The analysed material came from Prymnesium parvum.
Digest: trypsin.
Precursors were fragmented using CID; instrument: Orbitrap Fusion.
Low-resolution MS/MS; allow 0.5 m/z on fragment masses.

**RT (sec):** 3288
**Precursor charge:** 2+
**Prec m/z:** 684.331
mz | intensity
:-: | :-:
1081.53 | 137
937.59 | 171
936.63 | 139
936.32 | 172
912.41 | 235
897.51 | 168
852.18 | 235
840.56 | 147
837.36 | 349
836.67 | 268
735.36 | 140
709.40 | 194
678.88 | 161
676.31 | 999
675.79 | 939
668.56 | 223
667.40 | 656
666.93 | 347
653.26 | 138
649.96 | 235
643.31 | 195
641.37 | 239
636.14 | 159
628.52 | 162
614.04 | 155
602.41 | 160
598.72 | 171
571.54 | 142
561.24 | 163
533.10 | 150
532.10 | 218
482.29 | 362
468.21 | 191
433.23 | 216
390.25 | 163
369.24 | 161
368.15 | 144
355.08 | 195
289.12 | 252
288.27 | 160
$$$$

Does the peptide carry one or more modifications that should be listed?
Yes. Modification list: oxidation on M7.

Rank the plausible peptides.
ATFLVQM[Oxidation]EQER, 0.99

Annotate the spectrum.
b4 433.23, y7^2 468.21, b5 532.10, y4 561.24, b6-NH3 643.31, p-H2O^2 675.79, p-NH3^2 676.31, b8 936.32

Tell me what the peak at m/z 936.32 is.
You are looking at b8 at m/z 936.32, which corresponds to the first 8 residues (ATFLVQME), charge 1+.

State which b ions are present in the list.
b4, b5 and b8.

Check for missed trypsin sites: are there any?
None present.